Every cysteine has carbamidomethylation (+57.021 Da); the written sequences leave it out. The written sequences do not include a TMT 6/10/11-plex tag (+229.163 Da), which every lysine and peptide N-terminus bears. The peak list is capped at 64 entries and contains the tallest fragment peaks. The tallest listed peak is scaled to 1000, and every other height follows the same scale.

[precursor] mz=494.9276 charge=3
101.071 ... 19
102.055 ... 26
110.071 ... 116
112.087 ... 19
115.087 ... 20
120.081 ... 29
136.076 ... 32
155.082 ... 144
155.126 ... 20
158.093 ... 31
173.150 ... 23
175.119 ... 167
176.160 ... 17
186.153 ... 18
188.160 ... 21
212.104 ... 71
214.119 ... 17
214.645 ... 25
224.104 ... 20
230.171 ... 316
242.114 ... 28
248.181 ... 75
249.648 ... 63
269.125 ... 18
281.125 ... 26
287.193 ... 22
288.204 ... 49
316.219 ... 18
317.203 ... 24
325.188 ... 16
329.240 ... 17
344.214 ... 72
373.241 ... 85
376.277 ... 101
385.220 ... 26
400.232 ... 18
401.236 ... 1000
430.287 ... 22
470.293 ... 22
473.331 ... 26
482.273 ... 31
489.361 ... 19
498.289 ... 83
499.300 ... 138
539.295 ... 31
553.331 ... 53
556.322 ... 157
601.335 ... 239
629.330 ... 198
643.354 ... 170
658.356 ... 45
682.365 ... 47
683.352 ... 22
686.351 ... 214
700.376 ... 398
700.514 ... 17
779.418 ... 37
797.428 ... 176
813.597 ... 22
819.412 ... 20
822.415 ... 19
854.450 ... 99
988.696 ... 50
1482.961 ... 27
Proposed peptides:
  GGGPMGPGSGPNLR - firm
Modified residues: only the fixed ones; Molecular formula: C59[13C]4H104N19[15N]O19S; Theoretical neutral mass: 1481.7612 Da; Precursor mass error: -0.1 ppm; Explained intensity: 81%; Cleavages seen: 12 of 13; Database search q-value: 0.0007; Observed mass: 1481.761 Da; Order not shown by the fragments: P11-N12
Fragment ions: 175.119 (y1) | 288.204 (y2) | 499.300 (y4) | 556.322 (y5) | 643.354 (y6) | 700.376 (y7) | 797.428 (y8) | 854.450 (y9) | 287.193 (b1) | 344.214 (b2) | 401.236 (b3) | 498.289 (b4) | 629.330 (b5) | 686.351 (b6) | 158.093 (y1-NH3) | 385.220 (y3-NH3) | 482.273 (y4-NH3) | 539.295 (y5-NH3) | 682.365 (y7-H2O) | 683.352 (y7-NH3) | 779.418 (y8-H2O) | 822.415 (b8-H2O) | 316.219 (a2) | 373.241 (a3) | 470.293 (a4) | 601.335 (a5) | 658.356 (a6) | 155.082 (GP internal) | 212.104 (PN internal) | 224.104 (PGS-H2O internal) | 242.114 (PGS internal) | 269.125 (GPN internal) | 325.188 (PNL internal) | 112.087 (imm(R-NH3)) | 230.171 (intact tag)

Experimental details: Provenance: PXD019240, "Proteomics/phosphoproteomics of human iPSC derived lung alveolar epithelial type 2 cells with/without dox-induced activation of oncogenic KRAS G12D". Organism of origin: Homo sapiens. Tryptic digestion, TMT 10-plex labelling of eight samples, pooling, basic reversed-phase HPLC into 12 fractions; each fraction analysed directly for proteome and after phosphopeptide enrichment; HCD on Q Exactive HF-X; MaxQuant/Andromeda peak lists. Recorded for this sample: strain: iPSC line with NKX2-1 GFP and SFTPC tdTomato reporters; material: iPSC-derived alveolar epithelial type 2 cells; genotype: doxycycline-inducible KRAS G12D in AAVS1; extract: whole proteome; tmt mix: doxycycline vs vehicle. The digesting enzyme was trypsin. What were the spectra measured on? Q Exactive HF-X. Charge deconvolution was applied to those fragments whose charge was readable.